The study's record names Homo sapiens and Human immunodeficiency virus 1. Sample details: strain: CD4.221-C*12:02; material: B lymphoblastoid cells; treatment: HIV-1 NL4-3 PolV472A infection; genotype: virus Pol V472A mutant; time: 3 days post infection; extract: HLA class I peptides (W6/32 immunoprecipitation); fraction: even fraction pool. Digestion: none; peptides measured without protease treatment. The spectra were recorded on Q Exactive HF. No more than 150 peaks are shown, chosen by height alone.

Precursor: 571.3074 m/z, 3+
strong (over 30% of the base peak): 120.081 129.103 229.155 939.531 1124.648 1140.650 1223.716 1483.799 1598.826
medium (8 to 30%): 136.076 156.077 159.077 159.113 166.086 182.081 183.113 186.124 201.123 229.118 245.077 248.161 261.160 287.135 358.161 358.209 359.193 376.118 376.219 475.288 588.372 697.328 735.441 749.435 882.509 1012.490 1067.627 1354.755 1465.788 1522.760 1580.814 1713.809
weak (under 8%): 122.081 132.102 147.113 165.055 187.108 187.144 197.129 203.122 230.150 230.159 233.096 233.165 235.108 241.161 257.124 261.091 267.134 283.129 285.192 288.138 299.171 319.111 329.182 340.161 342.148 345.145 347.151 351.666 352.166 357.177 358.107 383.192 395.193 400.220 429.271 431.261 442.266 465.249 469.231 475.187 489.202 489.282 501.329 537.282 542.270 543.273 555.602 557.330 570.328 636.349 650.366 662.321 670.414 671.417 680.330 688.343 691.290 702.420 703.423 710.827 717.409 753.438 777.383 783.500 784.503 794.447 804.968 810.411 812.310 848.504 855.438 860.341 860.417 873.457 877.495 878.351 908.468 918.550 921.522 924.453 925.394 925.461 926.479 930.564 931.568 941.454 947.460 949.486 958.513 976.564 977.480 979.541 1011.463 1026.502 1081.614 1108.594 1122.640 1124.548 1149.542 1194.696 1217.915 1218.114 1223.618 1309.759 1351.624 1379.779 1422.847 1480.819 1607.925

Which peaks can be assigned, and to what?
y1+ +K = 147.11, y2+ +T = 248.16, y3+ +Q = 376.22, y4+ +V = 475.29, y5+ +L = 588.37, y6+ +F = 735.44, y7+ +F = 882.51, y8+ +G = 939.53, y9+ +K = 1067.63, y10+ +G = 1124.65, y11+ +V = 1223.72, y12+ +M = 1354.76, y13+ +E = 1483.80, y14+ +D = 1598.83, b2+ +ID = 229.12, b3+ +E = 358.16, b4+ +M = 489.20, b9+ = 977.48, b10+ +F = 1124.55, y1-H2O+ = 129.10, y2-H2O+ = 230.15, y3-H2O+ = 358.21, y3-NH3+ = 359.19, y8-H2O+ = 921.52, y13-H2O+ = 1465.79, y14-H2O+ = 1580.81, a2+ = 201.12, a9+ = 949.49, int GK = 186.12, int EM-CO = 233.10, int FL-CO = 233.17, int DE = 245.08, int EM = 261.09, int FL = 261.16, int VGK = 285.19, int MVG = 288.14, int VQT = 329.18, int GFF = 352.17, int DEM-H2O = 358.11, int DEM = 376.12, int LVQT = 442.27, int GFFL = 465.25, int DEMV = 475.19, imm F = 120.08

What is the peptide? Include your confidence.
{"IDEMVGKGFFLVQTK": "99%"}
Probably mixed in: TGQLYSKFLLKAEPL (3+), giving y1+ = 132.10, b2+ = 159.08, y2+ = 229.16, b3+ = 287.14, b4+ = 400.22, y5+ = 557.33, y6+ = 670.41, y7+ = 783.50, y8+ = 930.56